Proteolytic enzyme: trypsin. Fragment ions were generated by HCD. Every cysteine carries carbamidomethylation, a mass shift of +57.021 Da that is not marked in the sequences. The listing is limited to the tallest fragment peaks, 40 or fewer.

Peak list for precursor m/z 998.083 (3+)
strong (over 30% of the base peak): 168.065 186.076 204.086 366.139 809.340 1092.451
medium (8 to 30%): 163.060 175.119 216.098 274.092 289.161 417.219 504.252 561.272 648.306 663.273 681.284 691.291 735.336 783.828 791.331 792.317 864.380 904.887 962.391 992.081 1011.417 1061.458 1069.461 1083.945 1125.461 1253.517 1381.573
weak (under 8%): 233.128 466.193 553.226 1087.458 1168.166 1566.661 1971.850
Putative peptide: QSSYSQQPYN[+0.9840]NQGQQQNM[+15.9949]ESSGSQGGR
How sure: uncertain, 60%
Alternative assignments: QSSYSQQPYNN[+0.9840]QGQQQNM[+15.9949]ESSGSQGGR [outside chance, 35%]
Neutral mass: 2991.227 Da
Identified fragments for the first candidate: y1 175.119, b2 216.098, y3 289.161, y4 417.219, b4 466.193, y5 504.252, b5 553.226, y6 561.272, y7 648.306, b6-H2O 663.273, b6 681.284, y13^2 691.291, y8 735.336, y15^2 783.828, b7-H2O 791.331, b7-NH3 792.317, b7 809.340, y9 864.380, y17^2 904.887, y18^2 962.391, parent-H2O^3 992.081, y10 1011.417, y11-CH4SO 1061.458, b9 1069.461, y20-NH3^2 1083.945, y20^2 1092.451, y11 1125.461, y12 1253.517, y13 1381.573, y15 1566.661